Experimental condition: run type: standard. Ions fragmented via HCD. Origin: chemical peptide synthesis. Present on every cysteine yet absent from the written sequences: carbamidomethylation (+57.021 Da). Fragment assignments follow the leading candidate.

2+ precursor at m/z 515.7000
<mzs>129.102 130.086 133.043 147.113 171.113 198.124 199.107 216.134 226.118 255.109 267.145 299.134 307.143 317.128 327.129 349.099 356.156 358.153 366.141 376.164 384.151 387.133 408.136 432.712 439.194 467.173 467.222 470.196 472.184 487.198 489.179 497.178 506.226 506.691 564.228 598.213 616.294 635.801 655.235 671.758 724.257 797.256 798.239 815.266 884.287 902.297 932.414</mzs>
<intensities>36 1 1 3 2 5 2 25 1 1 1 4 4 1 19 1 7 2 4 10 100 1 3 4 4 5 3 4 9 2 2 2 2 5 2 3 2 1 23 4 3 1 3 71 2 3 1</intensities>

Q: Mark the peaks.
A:
y1 +K	147.113
y2 +C	307.143
y3 +C	467.173
y4 +M	598.213
y5 +G	655.235
y6 +C	815.266
y6++	408.136
y7++ +K	472.184
b2 +SK	216.134
b3 +C	376.164
b5 +GM	564.228
b6 +C	724.257
b7 +C	884.287
y1-H2O	129.102
y1-NH3	130.086
y6-NH3	798.239
b2-H2O	198.124
b2-NH3	199.107
b3-H2O	358.153
precursor-H2O++	506.691
CGM internal	349.099
immonium C(cam)	133.043

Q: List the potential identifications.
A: SKCGMCCK
Certainty: 0.99

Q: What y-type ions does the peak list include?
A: y1, y2, y3, y4, y5, y6 and y7.

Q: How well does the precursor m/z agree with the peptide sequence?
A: That is an error of -0.9 ppm, since the calculated m/z is 515.7005.

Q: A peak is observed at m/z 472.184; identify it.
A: m/z 472.184 is labelled y7++, which refers to the last 7 residues (KCGMCCK), charge 2+.